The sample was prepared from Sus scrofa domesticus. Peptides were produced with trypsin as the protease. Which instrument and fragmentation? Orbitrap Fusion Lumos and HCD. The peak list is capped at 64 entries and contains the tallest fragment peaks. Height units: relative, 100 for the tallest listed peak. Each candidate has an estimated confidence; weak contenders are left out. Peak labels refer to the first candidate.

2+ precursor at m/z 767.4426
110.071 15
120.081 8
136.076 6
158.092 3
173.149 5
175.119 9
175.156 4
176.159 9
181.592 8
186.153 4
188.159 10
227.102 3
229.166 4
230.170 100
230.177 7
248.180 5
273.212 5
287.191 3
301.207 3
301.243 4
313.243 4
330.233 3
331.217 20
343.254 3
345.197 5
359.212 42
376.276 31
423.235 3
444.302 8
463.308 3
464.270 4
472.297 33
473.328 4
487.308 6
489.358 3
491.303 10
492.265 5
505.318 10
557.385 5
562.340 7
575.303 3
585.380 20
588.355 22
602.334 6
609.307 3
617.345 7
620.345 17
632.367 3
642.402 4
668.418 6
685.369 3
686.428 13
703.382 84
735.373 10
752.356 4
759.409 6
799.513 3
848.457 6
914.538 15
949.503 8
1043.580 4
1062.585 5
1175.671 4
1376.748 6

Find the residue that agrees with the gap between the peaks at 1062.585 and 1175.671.
Spacing 113.086 -> leucine or isoleucine (L/I), residue mass 113.084.

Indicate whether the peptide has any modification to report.
Yes, this peptide has a TMT 6/10/11-plex tag on the N-terminus and a TMT 6/10/11-plex tag on K8.

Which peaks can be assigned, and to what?
491.303 -> y(2)+ +K(tmt)D | 620.345 -> y(3)+ +E | 735.373 -> y(4)+ +D | 848.457 -> y(5)+ +L | 949.503 -> y(6)+ +T | 1062.585 -> y(7)+ +L | 1175.671 -> y(8)+ +L | 359.212 -> b(1)+ +(tmt)-E | 472.297 -> b(2)+ +L | 585.380 -> b(3)+ +L | 686.428 -> b(4)+ +T | 799.513 -> b(5)+ +L | 914.538 -> b(6)+ +D | 1043.580 -> b(7)+ +E | 602.334 -> y(3)-H2O+ | 668.418 -> b(4)-H2O+ | 331.217 -> a(1)+ | 444.302 -> a(2)+ | 557.385 -> a(3)+ | 230.170 -> intact tag

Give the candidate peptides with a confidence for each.
(tmt)-ELLTLDEK(tmt)D
Probability correct: 99%